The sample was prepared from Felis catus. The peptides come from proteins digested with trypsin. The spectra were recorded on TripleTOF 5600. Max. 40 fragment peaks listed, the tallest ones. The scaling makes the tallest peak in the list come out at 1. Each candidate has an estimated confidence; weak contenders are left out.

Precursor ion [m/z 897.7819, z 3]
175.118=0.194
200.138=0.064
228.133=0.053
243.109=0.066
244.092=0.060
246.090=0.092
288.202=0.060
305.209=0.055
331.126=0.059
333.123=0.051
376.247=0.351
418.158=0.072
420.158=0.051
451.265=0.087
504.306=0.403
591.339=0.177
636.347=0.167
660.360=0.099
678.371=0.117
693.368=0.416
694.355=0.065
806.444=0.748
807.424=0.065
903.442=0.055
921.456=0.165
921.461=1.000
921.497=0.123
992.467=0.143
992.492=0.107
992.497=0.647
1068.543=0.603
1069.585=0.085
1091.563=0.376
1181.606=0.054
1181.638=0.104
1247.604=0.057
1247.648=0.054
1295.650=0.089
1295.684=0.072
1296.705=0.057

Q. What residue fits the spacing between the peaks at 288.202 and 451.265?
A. Difference 163.063, in line with tyrosine (Y) (residue mass 163.063).

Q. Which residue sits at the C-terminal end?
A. R = arginine.

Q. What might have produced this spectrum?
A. (+304.21)-AQSSQDAVSSMNLFDLGGQYLR
Conf.: 99%

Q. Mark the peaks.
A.
175.118  y1
200.138  int(NL-28)
228.133  int(NL)
243.109  int(GGQ)
244.092  int(QD)
246.090  int(MN)
288.202  y2
331.126  int(SQD)
333.123  int(SMN)
376.247  b1
418.158  int(SSQD)
451.265  y3
504.306  b2
591.339  b3
636.347  y5
660.360  b4-18
678.371  b4
693.368  y6
806.444  b5
903.442  b6-18
921.456  b6
921.497  y8
992.497  b7
1068.543  y9
1091.563  b8
1181.638  y10
1247.604  b10-18
1295.684  y11

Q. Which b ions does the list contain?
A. b1, b2, b3, b4, b5, b6, b7 and b8.

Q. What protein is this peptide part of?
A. Poly(U)-binding-splicing factor PUF60 (PUF60, A0ABI7VSR7), residues 391 to 412.

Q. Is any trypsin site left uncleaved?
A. No site was missed.

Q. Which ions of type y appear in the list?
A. y1, y2, y3, y5, y6, y8, y9, y10 and y11.